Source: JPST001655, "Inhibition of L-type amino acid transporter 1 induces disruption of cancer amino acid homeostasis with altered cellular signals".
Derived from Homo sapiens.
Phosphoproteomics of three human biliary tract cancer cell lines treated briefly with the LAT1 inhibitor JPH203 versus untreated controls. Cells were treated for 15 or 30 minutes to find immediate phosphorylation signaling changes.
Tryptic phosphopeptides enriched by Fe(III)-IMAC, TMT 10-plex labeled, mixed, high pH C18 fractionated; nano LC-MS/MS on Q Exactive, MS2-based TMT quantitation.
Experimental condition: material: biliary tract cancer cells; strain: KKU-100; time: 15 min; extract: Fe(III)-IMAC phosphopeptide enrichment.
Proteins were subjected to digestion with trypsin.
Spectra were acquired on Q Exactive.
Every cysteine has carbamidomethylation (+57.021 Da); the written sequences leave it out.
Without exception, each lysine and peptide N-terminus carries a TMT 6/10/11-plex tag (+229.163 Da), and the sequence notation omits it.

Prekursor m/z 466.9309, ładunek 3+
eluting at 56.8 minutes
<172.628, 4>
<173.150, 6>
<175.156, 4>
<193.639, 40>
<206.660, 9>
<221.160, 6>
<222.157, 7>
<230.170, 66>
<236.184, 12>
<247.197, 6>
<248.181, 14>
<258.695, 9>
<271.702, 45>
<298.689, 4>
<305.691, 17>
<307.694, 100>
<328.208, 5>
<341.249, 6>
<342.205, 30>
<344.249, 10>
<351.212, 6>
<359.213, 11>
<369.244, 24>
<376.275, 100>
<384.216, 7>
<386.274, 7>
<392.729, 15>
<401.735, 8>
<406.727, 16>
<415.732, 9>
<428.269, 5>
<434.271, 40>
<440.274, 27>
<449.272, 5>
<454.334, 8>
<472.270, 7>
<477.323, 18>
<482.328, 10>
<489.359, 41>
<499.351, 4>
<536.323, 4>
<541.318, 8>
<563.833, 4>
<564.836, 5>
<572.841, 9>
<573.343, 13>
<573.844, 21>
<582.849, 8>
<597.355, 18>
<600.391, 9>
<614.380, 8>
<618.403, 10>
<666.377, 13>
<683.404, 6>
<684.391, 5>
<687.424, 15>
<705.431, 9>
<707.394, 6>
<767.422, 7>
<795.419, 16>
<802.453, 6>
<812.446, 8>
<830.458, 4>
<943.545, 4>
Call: RLDS[Phospho]ELK
ID confidence: 0.99
Formula: C52[13C]8H106N13[15N]2O20P; Calculated mass: 1397.7685 Da; Bond coverage: 6 of 6; Precursor neutral mass: 1397.771 Da; Order taken from the database: none
Assignments: 193.639 (b1^2); 230.170 (whole tag); 298.689 (b3-H2O^2); 307.694 (b3^2); 342.205 (b4-H3PO4^2); 376.275 (y1); 386.274 (b1); 406.727 (b5-H3PO4^2); 434.271 (precursor-H3PO4^3); 482.328 (b2-NH3); 489.359 (y2); 499.351 (b2); 597.355 (b3-NH3); 600.391 (y3-H2O); 614.380 (b3); 618.403 (y3); 683.404 (b4-H3PO4); 687.424 (y4-H3PO4); 802.453 (y5-H3PO4); 812.446 (b5-H3PO4)